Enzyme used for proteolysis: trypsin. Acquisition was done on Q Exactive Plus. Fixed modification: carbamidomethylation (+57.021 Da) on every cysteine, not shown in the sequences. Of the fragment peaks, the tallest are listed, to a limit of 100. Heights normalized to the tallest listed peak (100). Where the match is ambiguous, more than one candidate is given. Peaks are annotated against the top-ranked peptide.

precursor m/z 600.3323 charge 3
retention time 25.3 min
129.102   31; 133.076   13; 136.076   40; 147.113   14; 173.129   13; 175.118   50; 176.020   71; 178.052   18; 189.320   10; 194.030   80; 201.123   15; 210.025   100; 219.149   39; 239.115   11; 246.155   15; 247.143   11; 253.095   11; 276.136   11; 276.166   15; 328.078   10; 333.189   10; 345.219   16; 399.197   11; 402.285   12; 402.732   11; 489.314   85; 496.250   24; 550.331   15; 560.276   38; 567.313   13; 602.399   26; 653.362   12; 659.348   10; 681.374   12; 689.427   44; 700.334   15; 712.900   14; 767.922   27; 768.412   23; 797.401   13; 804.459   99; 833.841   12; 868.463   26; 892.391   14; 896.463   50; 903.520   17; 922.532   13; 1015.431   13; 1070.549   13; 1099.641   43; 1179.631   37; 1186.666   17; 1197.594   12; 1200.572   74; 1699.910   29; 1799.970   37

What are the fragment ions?
175.118	y1 +R
402.285	y3 +VK
489.314	y4 +S
602.399	y5 +I
689.427	y6 +S
345.219	y6(2+)
804.459	y7 +D
402.732	y7(2+)
903.520	y8 +V
1099.641	y10 +PV
550.331	y10(2+)
1186.666	y11 +S
712.900	y13(2+) +TH
1699.910	y15 +FQ
247.143	b2 +VF
700.334	b6
797.401	b7 +P
399.197	b7(2+)
896.463	b8 +V
1197.594	b11 +VDS
653.362	y12-H2O(2+)
767.922	y14-H2O(2+)
768.412	y14-NH3(2+)
219.149	a2
868.463	a8
173.129	internal-SI-CO
201.123	internal-SI
239.115	internal-TH
276.136	internal-FQ

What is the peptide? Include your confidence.
VFQTHSPVVDSISVKR
Confidence: 99%
Could also be: -

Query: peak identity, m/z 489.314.
The ion observed at m/z 489.314 is y4. It represents the last 4 residues (SVKR), charge 1+.